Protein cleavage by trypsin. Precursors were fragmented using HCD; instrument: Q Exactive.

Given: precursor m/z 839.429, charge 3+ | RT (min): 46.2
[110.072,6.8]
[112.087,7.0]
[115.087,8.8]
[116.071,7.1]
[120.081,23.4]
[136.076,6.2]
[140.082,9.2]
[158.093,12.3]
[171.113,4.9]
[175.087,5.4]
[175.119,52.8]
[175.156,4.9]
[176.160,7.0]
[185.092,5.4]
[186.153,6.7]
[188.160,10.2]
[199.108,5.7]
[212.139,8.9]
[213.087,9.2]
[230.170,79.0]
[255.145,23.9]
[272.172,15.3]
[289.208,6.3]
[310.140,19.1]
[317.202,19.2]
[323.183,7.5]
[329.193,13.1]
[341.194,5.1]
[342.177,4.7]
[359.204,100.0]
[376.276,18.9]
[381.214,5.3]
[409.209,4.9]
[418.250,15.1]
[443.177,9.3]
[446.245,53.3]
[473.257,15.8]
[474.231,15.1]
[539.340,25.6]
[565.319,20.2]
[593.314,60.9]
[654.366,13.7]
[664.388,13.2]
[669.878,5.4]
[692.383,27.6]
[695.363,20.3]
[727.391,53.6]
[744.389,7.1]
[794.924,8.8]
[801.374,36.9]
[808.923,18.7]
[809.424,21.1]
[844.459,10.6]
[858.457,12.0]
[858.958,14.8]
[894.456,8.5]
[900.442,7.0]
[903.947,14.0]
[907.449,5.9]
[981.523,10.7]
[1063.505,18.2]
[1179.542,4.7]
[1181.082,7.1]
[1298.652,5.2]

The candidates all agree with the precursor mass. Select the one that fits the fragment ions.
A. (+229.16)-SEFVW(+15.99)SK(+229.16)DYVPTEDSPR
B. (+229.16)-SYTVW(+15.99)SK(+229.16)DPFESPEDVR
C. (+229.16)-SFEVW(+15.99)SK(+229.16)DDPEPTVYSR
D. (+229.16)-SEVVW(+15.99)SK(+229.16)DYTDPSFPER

Choice A, (+229.16)-SEFVW(+15.99)SK(+229.16)DYVPTEDSPR.

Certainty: 0.90
Explained peaks:
112.087  imm(R-NH3)
120.081  imm(F)
136.076  imm(Y)
158.093  y1-NH3
171.113  internal PT-CO
175.119  y1
185.092  internal SP
199.108  internal PT
230.170  intact tag
255.145  y2-NH3
272.172  y2
289.208  a1
317.202  b1
341.194  y3-H2O
342.177  y3-NH3
359.204  y3
418.250  a2
443.177  internal PTED
446.245  b2
474.231  y4
565.319  a3
593.314  b3
664.388  a4
669.878  b7 2+
692.383  b4
727.391  b8 2+
801.374  y7
808.923  b9 2+
809.424  b9 2+ 13C
858.457  b10 2+
858.958  b10 2+ 13C
894.456  b5
900.442  y8
903.947  y13-H2O 2+
1063.505  y9